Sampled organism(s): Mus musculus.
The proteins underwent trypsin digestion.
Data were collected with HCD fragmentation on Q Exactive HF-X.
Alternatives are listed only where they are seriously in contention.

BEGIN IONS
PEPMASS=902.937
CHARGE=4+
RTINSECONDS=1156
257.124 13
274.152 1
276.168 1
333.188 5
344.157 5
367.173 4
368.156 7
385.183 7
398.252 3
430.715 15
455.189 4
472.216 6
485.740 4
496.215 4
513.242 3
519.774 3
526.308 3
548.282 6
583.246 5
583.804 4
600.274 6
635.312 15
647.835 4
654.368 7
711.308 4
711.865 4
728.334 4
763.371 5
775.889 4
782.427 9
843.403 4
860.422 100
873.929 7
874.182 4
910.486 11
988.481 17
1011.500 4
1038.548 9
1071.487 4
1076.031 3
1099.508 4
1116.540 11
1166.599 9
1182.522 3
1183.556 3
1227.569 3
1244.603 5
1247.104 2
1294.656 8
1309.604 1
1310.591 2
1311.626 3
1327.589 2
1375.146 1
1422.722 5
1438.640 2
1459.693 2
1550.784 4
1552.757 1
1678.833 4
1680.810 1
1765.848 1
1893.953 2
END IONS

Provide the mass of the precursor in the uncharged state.
The m/z less the proton mass (1.00728), all multiplied by 4, is 3607.719 Da.

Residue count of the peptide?
Residues: 30.

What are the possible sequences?
1. IQRQQQQQQQQQQSQQQSQQQQPQSSQGTR (99%)

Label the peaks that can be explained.
int QQ at 257.124, y2 at 276.168, y3 at 333.188, int QQS at 344.157, int QQQ at 385.183, b3 at 398.252, y8++ at 430.715, int QQQS at 472.216, y9-H2O++ at 485.740, int QQQQ at 513.242, b8++ at 519.774, b4 at 526.308, y5 at 548.282, b9++ at 583.804, y6 at 635.312, b10++ at 647.835, b5 at 654.368, b11++ at 711.865, y7 at 763.371, b12++ at 775.889, b6 at 782.427, y8-NH3 at 843.403, y8 at 860.422, b7 at 910.486, y9 at 988.481, b16++ at 1011.500, b8 at 1038.548, y10-NH3 at 1099.508, y10 at 1116.540, b9 at 1166.599, y11-NH3 at 1227.569, y11 at 1244.603, b20++ at 1247.104, b10 at 1294.656, b22++ at 1375.146, b11 at 1422.722, y13 at 1459.693, b12 at 1550.784, b13 at 1678.833, b14 at 1765.848, b15 at 1893.953

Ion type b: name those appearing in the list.
b3, b4, b5, b6, b7, b8, b9, b10, b11, b12, b13, b14, b15, b16, b20 and b22.

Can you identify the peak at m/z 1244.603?
The ion y11 gives the peak at m/z 1244.603; it corresponds to the last 11 residues (QQQPQSSQGTR), charge 1+.

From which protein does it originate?
Protein kinase C binding protein 1 (Zmynd8, Q80Y82), residues 867 to 896.

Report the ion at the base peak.
m/z 860.422 represents y8, namely the last 8 residues (PQSSQGTR), charge 1+.